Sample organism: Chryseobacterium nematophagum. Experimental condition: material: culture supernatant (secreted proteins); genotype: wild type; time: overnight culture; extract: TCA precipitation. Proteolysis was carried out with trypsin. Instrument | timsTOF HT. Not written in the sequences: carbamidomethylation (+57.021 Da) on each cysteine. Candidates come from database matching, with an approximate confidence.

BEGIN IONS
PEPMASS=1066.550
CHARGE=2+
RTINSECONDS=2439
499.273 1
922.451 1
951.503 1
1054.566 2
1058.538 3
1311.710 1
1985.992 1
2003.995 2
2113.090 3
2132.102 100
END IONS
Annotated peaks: 922.451 (b8), 951.503 (y17(2+)), 1054.566 (y9), 1311.710 (y12), 1985.992 (b18), 2132.102 (p)
Assignment: TESKLDFTGVVQNTITNHK 90%
Mods: none | Monoisotopic mass: 2131.0909 Da | Backbone bonds with an ion: 5 of 18 | Protein match: RHS repeat-associated core domain-containing protein (D1632_15395, A0A3M7L9P9) | Residues: 456-474 | Species: Chryseobacterium nematophagum | Observed mass: 2131.085 Da